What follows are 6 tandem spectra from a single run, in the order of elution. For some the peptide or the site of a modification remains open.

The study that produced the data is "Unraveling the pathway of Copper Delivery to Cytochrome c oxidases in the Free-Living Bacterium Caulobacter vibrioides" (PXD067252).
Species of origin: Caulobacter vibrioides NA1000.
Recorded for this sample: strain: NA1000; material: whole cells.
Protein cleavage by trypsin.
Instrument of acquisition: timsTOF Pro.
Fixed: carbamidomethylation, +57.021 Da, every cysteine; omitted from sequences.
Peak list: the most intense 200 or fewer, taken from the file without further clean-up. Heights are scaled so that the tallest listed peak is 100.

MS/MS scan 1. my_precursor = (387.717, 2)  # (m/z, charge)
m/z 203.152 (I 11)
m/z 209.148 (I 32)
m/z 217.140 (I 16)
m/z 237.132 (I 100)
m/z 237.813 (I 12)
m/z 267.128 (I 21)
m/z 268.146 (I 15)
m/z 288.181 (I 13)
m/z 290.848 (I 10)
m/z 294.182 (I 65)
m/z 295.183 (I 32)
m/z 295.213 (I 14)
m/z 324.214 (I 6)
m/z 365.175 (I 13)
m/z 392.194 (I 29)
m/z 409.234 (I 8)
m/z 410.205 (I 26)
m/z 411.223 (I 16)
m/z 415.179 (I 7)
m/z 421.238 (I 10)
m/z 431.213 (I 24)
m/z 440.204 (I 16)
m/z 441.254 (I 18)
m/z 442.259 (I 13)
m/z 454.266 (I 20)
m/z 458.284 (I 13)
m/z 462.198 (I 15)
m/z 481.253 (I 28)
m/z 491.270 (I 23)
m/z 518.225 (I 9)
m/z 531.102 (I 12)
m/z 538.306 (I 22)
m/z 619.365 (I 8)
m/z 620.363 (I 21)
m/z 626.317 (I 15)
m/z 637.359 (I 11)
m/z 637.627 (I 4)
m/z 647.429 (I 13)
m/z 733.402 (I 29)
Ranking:
  AGHSKFK 0.60
Peak assignments: y2+ = 294.18, b5+ = 481.25

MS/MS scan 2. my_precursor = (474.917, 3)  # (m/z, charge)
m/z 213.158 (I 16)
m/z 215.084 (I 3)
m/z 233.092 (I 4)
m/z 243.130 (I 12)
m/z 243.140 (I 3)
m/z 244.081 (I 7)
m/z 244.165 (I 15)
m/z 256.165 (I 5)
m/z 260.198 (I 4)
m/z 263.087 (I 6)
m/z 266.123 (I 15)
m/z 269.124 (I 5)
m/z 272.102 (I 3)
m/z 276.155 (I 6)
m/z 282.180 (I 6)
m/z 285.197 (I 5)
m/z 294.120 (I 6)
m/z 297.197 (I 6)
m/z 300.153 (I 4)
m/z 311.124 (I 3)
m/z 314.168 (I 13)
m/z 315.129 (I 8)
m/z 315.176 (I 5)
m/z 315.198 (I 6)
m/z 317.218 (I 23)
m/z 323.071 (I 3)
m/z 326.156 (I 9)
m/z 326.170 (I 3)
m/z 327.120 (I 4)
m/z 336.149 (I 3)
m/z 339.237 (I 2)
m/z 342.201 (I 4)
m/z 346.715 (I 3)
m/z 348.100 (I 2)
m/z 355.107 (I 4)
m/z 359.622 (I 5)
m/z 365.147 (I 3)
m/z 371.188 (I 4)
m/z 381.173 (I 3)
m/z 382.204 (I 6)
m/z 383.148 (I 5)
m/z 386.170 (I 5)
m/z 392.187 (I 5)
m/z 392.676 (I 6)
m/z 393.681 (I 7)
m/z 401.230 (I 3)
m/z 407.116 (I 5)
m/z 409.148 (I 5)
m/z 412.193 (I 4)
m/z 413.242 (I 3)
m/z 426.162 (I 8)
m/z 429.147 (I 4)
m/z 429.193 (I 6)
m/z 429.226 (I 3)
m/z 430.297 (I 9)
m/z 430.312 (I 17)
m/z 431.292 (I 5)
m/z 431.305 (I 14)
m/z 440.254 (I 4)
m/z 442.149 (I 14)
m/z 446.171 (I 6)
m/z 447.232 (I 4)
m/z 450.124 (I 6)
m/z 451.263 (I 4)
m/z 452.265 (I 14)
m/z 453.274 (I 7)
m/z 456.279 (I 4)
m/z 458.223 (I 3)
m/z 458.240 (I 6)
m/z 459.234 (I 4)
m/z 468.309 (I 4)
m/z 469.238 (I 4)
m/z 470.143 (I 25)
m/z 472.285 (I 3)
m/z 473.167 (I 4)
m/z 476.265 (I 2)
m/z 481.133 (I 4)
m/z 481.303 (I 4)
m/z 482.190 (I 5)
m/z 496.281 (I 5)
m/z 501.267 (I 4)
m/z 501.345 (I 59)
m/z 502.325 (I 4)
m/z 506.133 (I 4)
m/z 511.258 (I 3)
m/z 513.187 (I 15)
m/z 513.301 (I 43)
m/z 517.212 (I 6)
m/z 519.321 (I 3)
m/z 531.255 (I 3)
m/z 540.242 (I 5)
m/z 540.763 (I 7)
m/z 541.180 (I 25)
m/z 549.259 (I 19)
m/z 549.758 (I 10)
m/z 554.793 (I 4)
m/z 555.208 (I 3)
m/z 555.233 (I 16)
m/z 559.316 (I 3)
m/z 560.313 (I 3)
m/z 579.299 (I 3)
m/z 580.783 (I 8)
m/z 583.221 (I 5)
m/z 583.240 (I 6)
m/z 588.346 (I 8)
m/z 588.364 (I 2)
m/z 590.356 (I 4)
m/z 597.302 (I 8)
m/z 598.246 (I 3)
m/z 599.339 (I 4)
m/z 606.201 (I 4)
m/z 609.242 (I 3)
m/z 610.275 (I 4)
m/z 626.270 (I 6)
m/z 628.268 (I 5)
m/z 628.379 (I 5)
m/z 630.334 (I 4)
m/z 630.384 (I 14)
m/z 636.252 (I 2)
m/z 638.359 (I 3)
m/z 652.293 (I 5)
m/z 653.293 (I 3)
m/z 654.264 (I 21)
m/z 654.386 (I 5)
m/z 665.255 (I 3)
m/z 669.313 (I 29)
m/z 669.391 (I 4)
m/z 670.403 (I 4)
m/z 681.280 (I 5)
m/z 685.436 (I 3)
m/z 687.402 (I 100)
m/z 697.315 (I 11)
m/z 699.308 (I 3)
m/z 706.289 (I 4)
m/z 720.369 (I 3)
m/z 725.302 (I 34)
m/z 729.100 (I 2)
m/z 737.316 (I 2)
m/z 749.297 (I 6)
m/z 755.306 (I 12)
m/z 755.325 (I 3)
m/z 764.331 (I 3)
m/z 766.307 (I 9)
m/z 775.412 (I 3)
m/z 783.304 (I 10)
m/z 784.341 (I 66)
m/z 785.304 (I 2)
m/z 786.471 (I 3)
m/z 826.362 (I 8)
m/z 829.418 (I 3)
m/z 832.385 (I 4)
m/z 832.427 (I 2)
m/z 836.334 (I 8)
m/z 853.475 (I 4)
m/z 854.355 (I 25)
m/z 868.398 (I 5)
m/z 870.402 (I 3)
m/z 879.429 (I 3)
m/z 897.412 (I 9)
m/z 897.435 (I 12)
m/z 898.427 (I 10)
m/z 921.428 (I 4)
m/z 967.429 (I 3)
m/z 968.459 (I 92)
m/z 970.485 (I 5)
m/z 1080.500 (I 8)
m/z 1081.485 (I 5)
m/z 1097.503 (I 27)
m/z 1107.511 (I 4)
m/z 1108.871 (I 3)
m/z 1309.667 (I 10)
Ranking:
  IVIEAIDCGHAPK 0.99
Modifications: only the fixed ones
Formula: C62H103N17O19S
Explained intensity: 28%
Bond coverage: 10 of 12
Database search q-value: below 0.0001
Organism: Caulobacter vibrioides
Peak assignments: b2+ = 213.16, y2+ = 244.17, int GHA = 266.12, int AID = 300.15, int IEA = 314.17, y3+ = 315.20, int VIE = 342.20, y7++ = 392.68, int VIEA = 413.24, int IDCG = 446.17, y4+ = 452.27, precursor-NH3+++ = 469.24, int DCGH = 470.14, y10-H2O++ = 540.24, y10++ = 549.26, y10++ M+1 = 549.76, y6-NH3+ = 652.29, y6-NH3+ M+1 = 653.29, y6+ = 669.31, y7+ = 784.34, y8-H2O+ = 879.43, y8+ = 897.44, y9+ = 968.46, y10+ = 1097.50, y12+ = 1309.67

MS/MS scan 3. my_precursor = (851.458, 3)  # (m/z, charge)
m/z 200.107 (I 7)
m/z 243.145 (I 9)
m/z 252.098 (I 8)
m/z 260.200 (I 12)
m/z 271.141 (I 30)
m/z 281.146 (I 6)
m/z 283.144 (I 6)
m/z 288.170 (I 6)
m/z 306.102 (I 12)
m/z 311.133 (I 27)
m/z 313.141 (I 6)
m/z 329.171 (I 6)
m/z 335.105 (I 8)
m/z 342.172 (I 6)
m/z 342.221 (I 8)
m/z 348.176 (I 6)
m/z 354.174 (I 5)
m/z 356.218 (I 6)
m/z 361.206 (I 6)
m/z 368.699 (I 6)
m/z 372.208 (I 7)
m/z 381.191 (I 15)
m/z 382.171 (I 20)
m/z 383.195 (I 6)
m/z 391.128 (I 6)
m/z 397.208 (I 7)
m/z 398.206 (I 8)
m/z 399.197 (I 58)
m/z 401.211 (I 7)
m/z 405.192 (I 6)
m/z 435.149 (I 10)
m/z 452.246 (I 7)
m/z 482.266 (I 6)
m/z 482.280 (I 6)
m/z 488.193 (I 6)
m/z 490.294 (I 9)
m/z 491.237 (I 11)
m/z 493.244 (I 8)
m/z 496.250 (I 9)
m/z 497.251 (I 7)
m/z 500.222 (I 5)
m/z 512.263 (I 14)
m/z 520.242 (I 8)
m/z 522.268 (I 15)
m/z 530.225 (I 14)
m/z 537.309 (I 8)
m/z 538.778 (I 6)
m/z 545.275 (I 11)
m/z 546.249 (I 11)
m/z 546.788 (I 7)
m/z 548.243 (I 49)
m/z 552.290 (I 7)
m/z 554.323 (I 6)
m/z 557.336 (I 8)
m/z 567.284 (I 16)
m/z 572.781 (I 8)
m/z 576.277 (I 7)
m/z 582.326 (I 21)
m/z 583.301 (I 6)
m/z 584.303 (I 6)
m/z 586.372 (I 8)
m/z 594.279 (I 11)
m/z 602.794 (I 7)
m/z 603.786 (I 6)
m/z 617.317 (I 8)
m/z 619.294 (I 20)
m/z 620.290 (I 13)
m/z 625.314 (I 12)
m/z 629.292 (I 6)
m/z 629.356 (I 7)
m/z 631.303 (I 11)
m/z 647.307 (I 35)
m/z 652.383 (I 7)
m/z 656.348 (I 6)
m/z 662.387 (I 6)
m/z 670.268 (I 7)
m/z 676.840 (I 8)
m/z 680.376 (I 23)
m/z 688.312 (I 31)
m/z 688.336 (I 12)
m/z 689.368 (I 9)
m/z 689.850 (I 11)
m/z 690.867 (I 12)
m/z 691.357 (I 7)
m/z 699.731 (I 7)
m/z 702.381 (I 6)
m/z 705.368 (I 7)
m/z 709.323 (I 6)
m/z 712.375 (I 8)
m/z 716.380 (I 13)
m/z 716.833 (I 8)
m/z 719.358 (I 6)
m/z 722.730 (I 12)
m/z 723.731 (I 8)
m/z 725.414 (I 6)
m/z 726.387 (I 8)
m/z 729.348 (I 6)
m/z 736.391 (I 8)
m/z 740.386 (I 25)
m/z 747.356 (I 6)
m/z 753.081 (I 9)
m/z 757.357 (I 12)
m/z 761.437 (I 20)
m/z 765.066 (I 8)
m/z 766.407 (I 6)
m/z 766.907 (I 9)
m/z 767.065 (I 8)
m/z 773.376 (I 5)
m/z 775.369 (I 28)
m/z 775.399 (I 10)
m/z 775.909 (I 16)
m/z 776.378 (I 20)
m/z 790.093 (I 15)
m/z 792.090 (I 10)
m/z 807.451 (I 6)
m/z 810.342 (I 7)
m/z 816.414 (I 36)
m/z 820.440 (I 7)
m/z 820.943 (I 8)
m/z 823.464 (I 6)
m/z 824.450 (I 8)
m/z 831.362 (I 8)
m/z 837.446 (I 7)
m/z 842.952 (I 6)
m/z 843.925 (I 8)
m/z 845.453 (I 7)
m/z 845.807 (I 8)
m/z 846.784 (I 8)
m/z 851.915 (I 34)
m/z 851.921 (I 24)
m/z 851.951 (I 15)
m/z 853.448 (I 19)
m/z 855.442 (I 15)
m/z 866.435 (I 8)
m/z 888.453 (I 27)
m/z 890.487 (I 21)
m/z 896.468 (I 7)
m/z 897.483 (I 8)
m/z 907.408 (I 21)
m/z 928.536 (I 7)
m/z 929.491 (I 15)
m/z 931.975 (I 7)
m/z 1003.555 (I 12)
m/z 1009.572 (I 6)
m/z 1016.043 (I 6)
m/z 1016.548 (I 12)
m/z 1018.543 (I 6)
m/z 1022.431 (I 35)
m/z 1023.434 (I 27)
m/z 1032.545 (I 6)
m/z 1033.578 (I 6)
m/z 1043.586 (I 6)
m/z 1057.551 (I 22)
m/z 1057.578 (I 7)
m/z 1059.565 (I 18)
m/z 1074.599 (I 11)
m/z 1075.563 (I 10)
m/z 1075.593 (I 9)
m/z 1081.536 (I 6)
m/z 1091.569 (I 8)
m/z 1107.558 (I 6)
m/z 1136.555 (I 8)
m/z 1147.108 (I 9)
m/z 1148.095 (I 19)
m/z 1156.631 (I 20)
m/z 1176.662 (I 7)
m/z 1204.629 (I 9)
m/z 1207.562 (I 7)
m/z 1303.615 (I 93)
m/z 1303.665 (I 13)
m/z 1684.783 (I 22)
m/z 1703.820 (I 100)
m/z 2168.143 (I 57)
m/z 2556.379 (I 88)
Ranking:
  ALAEHGDKVGAAEKTAIETGITELK 0.90
Modifications: none
Formula: C110H186N30O39
Explained intensity: 13%
Bond coverage: 10 of 24
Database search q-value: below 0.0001
Organism: Caulobacter vibrioides
Peak assignments: y2+ = 260.20, b6-H2O++ = 281.15, y3-NH3+ = 372.21, b9-H2O++ = 452.25, y4+ = 490.29, b5+ = 522.27, b12-NH3++ = 552.29, b13++ = 625.31, y12++ = 652.38, b14++ = 689.37, y7+ = 761.44, b16-H2O++ = 766.41, b16-H2O++ M+1 = 766.91, b16++ = 775.40, y16-H2O++ = 807.45, precursor-H2O+++ = 845.45, y8+ = 890.49, b18++ = 896.47, y9+ = 1003.56, y20++ = 1016.04, y10-NH3+ = 1057.58, y10+ = 1074.60, y21-H2O++ = 1075.56, b23++ = 1147.11, y21+ = 2168.14
Likely co-fragmented peptide: TGM(+15.99)ELVQIKPGEGISE (2+, m/z 852.43): y3+ = 348.18, b5+ = 548.24, b6+ = 647.31, y7+ = 688.31, b7+ = 775.37, y8+ = 816.41, b8+ = 888.45, y9+ = 929.49, b9+ = 1016.55, y10+ = 1057.55, y11+ = 1156.63

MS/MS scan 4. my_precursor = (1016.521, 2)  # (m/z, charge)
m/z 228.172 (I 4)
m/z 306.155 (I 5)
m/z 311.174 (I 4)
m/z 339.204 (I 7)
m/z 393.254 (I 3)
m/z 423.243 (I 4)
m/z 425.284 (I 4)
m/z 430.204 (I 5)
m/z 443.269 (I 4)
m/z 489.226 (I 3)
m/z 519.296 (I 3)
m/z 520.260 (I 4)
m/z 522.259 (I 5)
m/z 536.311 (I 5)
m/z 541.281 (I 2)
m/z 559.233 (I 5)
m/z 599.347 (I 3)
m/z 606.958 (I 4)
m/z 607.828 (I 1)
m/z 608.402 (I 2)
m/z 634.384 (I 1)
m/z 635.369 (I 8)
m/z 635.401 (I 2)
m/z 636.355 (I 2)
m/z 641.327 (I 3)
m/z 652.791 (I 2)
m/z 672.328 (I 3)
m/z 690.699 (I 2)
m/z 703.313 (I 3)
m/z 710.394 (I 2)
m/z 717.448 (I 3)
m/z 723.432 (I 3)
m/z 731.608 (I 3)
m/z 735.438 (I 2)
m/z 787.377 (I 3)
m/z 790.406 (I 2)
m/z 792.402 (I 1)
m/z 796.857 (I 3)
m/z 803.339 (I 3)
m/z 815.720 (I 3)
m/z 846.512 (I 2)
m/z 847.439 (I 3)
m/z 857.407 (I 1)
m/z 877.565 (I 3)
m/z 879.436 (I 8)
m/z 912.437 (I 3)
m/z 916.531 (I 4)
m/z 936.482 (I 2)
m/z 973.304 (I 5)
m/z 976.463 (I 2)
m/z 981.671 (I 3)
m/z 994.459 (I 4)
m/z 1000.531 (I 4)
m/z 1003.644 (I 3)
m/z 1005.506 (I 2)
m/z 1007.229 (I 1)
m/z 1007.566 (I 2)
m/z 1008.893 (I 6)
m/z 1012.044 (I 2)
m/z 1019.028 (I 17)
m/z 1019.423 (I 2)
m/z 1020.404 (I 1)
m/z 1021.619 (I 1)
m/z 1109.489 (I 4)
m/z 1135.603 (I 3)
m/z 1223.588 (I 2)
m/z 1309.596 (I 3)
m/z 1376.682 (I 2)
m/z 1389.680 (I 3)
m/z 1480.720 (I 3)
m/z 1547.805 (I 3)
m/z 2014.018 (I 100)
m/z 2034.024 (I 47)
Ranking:
  QPITLVASLDDSKGSVDMR 0.90
Modifications: none
Formula: C85H146N24O31S
Explained intensity: 17%
Bond coverage: 8 of 18
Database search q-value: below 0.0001
Organism: Caulobacter vibrioides
Peak assignments: y2+ = 306.16, b3+ = 339.20, y9-NH3++ = 489.23, y4+ = 520.26, b5-NH3+ = 536.31, b6-H2O+ = 634.38, b6-NH3+ = 635.37, b7+ = 723.43, y7+ = 792.40, y16++ = 847.44, y8+ = 879.44, y9-H2O+ = 976.46, y9+ = 994.46, y10+ = 1109.49, b11-H2O+ = 1135.60, y12+ = 1309.60

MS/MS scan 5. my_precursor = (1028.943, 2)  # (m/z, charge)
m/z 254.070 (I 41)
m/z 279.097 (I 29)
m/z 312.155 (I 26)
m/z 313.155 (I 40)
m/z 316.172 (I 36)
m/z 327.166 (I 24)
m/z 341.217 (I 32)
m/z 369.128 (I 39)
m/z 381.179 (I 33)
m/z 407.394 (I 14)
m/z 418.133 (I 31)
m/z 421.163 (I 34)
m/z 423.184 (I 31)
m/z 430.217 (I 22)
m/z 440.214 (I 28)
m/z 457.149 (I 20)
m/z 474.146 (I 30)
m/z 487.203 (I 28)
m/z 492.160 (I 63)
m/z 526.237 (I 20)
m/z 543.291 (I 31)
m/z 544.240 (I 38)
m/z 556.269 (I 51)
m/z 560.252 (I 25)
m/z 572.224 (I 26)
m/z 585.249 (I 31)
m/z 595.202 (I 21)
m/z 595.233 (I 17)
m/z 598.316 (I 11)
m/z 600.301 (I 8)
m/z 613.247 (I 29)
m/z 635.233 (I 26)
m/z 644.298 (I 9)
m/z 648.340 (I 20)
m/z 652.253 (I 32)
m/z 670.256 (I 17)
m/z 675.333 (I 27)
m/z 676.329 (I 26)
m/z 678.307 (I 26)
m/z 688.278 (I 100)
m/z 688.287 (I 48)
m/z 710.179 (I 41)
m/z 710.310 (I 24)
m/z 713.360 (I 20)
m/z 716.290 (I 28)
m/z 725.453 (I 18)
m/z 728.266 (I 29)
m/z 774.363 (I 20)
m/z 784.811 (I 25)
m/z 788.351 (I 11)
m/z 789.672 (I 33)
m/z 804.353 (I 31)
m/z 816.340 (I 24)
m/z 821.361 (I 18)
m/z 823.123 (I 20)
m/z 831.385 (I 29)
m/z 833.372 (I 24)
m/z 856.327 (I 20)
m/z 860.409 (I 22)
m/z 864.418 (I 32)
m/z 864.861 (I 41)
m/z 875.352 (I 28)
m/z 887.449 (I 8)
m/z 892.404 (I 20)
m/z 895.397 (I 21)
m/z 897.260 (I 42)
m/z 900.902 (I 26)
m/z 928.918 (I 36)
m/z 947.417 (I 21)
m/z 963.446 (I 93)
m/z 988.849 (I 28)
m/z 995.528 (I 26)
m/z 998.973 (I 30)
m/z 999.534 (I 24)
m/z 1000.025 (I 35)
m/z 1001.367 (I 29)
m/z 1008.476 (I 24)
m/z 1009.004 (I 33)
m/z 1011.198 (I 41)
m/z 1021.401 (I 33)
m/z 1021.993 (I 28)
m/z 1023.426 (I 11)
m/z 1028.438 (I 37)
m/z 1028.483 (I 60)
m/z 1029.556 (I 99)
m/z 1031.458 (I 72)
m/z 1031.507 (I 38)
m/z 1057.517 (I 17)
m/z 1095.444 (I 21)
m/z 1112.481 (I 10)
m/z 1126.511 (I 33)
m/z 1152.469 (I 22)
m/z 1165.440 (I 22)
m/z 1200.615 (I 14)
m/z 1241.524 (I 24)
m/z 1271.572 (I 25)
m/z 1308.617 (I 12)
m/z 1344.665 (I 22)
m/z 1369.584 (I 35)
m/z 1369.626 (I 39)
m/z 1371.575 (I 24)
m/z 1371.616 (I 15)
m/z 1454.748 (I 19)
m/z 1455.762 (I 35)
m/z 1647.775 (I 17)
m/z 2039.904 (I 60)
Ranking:
  ILNMAM(+15.99)MAAYDQPVDDGEG 0.50
  ILNMAMM(+15.99)AAYDQPVDDGEG 0.45
The site of the modification is ambiguous.
Organism: Caulobacter vibrioides
Peak assignments (best match): b3+ = 341.22, y5-H2O+ = 474.15, y5+ = 492.16, b5+ = 543.29, y7-H2O+ = 670.26, y7+ = 688.28, b7-NH3+ = 804.35, y8+ = 816.34, b7+ = 821.36, b8+ = 892.40, b9+ = 963.45, b10+ = 1126.51, y11+ = 1165.44, b11+ = 1241.52, b12+ = 1369.58

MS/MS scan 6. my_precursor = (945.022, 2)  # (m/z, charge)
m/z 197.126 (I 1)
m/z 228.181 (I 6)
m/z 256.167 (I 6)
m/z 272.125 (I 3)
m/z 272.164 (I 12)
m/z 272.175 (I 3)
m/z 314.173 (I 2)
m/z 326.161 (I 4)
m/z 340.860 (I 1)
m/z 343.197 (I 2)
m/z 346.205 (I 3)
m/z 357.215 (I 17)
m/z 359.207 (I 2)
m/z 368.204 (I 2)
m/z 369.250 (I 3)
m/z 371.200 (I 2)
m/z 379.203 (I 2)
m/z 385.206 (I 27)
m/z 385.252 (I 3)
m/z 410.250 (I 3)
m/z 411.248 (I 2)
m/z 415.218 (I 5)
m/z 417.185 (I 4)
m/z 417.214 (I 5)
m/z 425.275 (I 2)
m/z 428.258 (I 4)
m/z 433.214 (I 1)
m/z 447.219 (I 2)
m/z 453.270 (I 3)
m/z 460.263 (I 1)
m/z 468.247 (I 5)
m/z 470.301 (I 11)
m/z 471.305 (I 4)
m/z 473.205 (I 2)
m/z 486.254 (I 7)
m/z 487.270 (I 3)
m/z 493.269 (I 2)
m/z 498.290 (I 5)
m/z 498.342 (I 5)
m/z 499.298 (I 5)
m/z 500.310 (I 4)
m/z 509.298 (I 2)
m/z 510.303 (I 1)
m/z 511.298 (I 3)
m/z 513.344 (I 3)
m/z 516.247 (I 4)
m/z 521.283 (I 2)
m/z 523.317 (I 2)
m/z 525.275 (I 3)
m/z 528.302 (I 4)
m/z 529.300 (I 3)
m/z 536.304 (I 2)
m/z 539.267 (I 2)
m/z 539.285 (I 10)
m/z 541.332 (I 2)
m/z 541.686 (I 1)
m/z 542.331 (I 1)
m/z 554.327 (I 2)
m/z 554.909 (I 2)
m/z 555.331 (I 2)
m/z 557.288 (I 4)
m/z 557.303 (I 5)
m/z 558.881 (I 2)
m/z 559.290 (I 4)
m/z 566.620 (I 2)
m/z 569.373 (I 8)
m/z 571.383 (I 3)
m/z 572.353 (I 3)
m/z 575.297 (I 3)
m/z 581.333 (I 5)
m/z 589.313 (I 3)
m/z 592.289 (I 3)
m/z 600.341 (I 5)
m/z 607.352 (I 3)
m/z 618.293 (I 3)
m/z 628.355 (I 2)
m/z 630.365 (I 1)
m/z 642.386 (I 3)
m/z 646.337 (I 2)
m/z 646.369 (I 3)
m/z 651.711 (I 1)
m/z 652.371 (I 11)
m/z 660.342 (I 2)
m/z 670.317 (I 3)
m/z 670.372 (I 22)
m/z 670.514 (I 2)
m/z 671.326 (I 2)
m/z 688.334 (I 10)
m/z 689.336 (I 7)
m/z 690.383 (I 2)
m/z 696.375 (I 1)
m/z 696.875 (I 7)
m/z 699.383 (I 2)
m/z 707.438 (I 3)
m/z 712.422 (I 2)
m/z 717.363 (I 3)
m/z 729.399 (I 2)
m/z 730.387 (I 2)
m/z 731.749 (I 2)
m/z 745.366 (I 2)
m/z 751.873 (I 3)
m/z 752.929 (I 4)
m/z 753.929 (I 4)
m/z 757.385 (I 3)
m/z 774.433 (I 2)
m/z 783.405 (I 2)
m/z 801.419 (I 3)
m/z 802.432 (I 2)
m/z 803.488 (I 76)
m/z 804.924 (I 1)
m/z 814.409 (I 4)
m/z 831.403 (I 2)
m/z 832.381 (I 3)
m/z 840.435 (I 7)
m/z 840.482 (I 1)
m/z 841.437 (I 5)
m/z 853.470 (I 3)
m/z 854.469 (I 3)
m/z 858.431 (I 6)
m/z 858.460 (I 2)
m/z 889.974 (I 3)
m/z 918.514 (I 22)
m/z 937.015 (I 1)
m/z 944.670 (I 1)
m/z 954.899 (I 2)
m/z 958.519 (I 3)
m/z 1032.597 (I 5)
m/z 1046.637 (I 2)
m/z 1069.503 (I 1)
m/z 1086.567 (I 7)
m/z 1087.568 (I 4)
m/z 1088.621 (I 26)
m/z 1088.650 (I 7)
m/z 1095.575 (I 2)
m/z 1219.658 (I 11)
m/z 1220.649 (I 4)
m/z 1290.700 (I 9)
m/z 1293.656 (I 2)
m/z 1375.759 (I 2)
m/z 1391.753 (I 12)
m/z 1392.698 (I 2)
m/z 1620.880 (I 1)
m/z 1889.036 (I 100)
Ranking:
  LAAEITAMGIDPHALLPR 0.99
Modifications: none
Formula: C84H141N23O24S
Explained intensity: 56%
Bond coverage: 13 of 17
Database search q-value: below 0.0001
Organism: Caulobacter vibrioides
Peak assignments: b3+ = 256.17, int AAE = 272.13, y2+ = 272.18, int AEI = 314.17, a4+ = 357.22, b4+ = 385.21, y3+ = 385.25, int AEIT = 415.22, int ITAM = 417.21, b5+ = 498.29, y4+ = 498.34, y10-NH3++ = 536.30, y5+ = 569.37, b6-H2O+ = 581.33, a7+ = 642.39, b7-H2O+ = 652.37, b7+ = 670.37, y13++ = 696.38, y14++ = 752.93, b8-H2O+ = 783.41, b8+ = 801.42, y7+ = 803.49, b9-H2O+ = 840.44, b9-H2O+ M+1 = 841.44, b9+ = 858.43, y8+ = 918.51, b11+ = 1086.57, b11+ M+1 = 1087.57, y10+ = 1088.62, y11+ = 1219.66, y12+ = 1290.70, y13+ = 1391.75, precursor+ = 1889.04